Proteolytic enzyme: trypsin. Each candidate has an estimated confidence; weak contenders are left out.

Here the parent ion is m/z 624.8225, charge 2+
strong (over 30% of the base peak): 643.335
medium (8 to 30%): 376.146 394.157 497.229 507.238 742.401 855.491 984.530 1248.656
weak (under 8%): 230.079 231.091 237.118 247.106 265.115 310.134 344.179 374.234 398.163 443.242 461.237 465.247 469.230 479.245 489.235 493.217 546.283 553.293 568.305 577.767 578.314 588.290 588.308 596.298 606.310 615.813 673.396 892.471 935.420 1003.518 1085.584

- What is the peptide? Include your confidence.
  YTEIVPGDQVK [confident, 99%]

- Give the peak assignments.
  - y3, 374.234
- y5, 546.283
- y6, 643.335
- y7, 742.401
- y8, 855.491
- y9, 984.530
- y10, 1085.584
- b2, 265.115
- b3, 394.157
- b4, 507.238
- b5, 606.310
- b2-H2O, 247.106
- b3-H2O, 376.146
- b4-H2O, 489.235
- b5-H2O, 588.308
- a2, 237.118
- a4, 479.245
- a5, 578.314
- p-H2O++, 615.813
- internal TEI, 344.179
- internal PGDQ, 398.163
- internal PGDQV, 497.229

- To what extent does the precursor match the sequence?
  The calculated m/z equals 624.8272; accordingly, the error equals -7.5 ppm.

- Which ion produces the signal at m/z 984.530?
  mz=984.530; ion=y9; description=the last 9 residues (EIVPGDQVK), charge 1+

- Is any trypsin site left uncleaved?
  Zero missed sites.

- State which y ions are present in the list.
  y3, y5, y6, y7, y8, y9 and y10.